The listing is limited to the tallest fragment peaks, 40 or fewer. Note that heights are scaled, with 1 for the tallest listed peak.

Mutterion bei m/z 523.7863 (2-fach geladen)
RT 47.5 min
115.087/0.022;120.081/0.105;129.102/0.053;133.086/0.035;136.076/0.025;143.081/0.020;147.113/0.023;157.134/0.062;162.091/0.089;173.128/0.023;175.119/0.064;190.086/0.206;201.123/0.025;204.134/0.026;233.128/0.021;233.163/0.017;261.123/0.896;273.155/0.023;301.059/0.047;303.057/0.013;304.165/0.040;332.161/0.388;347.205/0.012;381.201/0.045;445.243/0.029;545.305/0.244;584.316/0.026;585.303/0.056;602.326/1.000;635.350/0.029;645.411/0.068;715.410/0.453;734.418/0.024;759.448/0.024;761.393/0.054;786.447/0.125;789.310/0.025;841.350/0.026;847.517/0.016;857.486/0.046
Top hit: [+42.0106]-FAAIGPTTAR
Assignment confidence: confident
Not ruled out: none close
Mods: acetylation on the N-terminus
Bonds covered: 7 of 9
Protein match: Uroporphyrinogen-III synthase (Mgu, P10746)
Measured neutral mass: 1045.558 Da
Stretches of unproven order: P6-T7, T8-A9
Annotation:
y1+	175.119
y3+	347.205
y5+	545.305
y5++	273.155
y6+	602.326
y7+	715.410
y8+	786.447
y9+	857.486
b1+	190.086
b2+	261.123
b3+	332.161
b4+	445.243
y6-H2O+	584.316
y6-NH3+	585.303
a1+	162.091
a2+	233.128
a3+	304.165
AA-CO internal	115.087
AA internal	143.081
imm F	120.081

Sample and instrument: Organism(s): Homo sapiens. Proteolysis: trypsin. Precursor fragmentation: HCD.